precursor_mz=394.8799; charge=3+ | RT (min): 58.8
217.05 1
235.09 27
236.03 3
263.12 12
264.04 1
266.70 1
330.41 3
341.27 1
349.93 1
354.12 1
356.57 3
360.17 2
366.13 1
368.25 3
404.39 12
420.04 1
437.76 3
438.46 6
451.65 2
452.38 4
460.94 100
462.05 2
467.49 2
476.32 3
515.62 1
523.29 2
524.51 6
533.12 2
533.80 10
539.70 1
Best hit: DFIRQYKNV [very high, 99%]
Formula: C54H83N15O15; Theoretical neutral mass: 1181.6193 Da; Backbone bonds with an ion: 5 of 8; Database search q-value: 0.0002; Organism: Schizosaccharomyces pombe; Stretches of unproven order: D1-F2, R4-Q5, N8-V9
Fragment ions: 360.17 [y(3)]; 523.29 [y(4)]; 404.39 [y(6)^2]; 460.94 [y(7)^2]; 263.12 [b(2)]; 476.32 [b(7)^2]; 235.09 [a(2)]

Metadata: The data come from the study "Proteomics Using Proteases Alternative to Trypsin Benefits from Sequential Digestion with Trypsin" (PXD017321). This sample is of Schizosaccharomyces pombe OY26 origin. Conditions of this sample: strain: oy26; material: whole cell lysate; extract: in-gel digest with AspN. Protease: Asp-N. Fragmentation by CID; spectra measured on LTQ Orbitrap Elite. The fragment scans are low resolution (about ±0.5 m/z).